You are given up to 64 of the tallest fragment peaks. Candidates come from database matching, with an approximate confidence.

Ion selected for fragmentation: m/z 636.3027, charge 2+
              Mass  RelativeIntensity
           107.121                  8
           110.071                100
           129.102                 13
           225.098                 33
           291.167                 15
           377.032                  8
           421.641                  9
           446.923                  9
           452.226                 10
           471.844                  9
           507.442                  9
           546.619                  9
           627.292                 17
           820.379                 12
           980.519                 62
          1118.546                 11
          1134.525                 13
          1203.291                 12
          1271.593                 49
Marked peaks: 291.167 [y3], 820.379 [y9], 1134.525 [y12], 225.098 [b2], 452.226 [b4], 129.102 [y1-H2O], 627.292 [parent-H2O 2+], 1271.593 [parent], 110.071 [immonium H]
Candidates, best first:
* HSQVGQGESAGSK 0.90
PTMs: none | Formula: C50H82N18O21 | Precursor error: +0.5 ppm | Backbone bonds with an ion: 4 of 12 | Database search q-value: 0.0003 | Protein's organism: Homo sapiens | Neutral mass: 1270.591 Da | Order taken from the database: Q3-V4, G5-A10, G11-K13

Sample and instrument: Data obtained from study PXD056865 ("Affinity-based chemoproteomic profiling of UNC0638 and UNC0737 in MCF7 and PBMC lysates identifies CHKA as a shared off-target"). Derived from Homo sapiens. The sample: strain: peripheral blood mononuclear cells; material: whole cell lysate; extract: affinity pull-down on immobilised UNC0965 (biotinylated UNC0638). The peptides come from proteins digested with trypsin. Tandem mass spectra were obtained on Q Exactive. Fragment peaks have been charge-reduced to 1+ wherever their charge could be determined.